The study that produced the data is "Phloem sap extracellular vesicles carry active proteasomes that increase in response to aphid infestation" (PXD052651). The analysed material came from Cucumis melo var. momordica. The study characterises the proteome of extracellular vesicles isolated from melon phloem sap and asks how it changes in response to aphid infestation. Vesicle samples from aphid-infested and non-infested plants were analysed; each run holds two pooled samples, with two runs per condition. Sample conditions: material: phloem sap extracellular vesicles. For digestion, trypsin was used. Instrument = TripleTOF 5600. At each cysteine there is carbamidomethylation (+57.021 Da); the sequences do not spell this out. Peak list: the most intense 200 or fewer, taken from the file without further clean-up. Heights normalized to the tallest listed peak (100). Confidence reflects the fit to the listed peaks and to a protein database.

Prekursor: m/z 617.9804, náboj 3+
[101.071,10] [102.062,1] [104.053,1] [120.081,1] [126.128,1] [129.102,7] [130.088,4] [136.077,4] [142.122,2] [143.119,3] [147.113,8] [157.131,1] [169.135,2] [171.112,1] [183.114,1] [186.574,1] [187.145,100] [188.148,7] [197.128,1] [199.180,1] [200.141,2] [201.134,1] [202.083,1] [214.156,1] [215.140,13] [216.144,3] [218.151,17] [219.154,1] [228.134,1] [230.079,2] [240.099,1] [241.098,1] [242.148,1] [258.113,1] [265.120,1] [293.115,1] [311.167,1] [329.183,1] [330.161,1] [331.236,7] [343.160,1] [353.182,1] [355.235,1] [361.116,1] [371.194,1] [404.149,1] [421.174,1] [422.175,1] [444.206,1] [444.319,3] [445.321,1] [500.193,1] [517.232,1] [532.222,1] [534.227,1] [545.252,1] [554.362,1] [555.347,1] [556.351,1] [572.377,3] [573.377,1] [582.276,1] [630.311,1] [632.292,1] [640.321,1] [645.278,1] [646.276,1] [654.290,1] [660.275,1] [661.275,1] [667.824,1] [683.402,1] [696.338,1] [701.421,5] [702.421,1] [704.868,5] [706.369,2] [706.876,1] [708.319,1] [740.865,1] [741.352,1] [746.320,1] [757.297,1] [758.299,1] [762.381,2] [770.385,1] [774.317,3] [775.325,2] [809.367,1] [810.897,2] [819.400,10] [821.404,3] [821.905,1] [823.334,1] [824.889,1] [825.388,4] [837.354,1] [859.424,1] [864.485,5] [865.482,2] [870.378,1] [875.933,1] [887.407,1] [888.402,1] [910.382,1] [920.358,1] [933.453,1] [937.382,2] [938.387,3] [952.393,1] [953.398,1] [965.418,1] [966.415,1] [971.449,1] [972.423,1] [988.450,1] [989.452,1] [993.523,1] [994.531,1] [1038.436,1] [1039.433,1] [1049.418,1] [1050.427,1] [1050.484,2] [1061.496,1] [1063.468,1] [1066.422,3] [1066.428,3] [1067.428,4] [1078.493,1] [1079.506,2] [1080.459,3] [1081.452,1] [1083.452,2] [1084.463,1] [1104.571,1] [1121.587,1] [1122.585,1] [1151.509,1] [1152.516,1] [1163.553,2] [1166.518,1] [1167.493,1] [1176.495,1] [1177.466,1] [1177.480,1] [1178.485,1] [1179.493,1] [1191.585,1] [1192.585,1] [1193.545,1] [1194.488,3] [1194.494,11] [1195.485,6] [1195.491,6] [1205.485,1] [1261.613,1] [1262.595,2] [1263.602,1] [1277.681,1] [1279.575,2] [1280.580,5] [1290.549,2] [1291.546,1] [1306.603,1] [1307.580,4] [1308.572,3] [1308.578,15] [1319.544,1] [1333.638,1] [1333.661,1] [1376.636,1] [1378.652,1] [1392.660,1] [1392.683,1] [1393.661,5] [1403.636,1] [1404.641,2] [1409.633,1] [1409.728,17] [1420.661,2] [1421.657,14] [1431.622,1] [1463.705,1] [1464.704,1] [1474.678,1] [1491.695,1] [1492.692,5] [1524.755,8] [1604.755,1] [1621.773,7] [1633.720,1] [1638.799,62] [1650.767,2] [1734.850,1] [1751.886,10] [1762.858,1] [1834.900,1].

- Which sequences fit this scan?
  * TLNDMRQEYEQLIAK	99%

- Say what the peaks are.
  101.071 [immonium Q], 104.053 [immonium M], 129.102 [y1-H2O+], 130.088 [y1-NH3+], 136.077 [immonium Y], 147.113 [y1+], 187.145 [a2+], 188.148 [a2+ iso1], 197.128 [b2-H2O+], 200.141 [y2-H2O+], 202.083 [int. ND-CO], 214.156 [int. QL-CO], 215.140 [b2+], 216.144 [b2+ iso1], 218.151 [y2+], 219.154 [y2+ iso1], 228.134 [int. LN], 230.079 [int. ND], 242.148 [int. QL], 265.120 [int. EY-CO], 293.115 [int. EY], 329.183 [b3+], 331.236 [y3+], 343.160 [int. LND], 353.182 [int. EQL-H2O], 355.235 [int. QLI], 361.116 [int. NDM], 371.194 [int. EQL], 421.174 [int. QEY], 444.206 [b4+], 444.319 [y4+], 445.321 [y4+ iso1], 545.252 [int. MRQE], 555.347 [y5-NH3+], 556.351 [y5-NH3+ iso1], 572.377 [y5+], 573.377 [y5+ iso1], 701.421 [y6+], 702.421 [y6+ iso1], 704.868 [y11++], 762.381 [y12++], 810.897 [y13-NH3++], 819.400 [y13++], 864.485 [y7+], 865.482 [y7+ iso1], 988.450 [b8+], 989.452 [b8+ iso1], 993.523 [y8+], 994.531 [y8+ iso1], 1104.571 [y9-NH3+], 1121.587 [y9+], 1151.509 [b9+], 1152.516 [b9+ iso1], 1277.681 [y10+]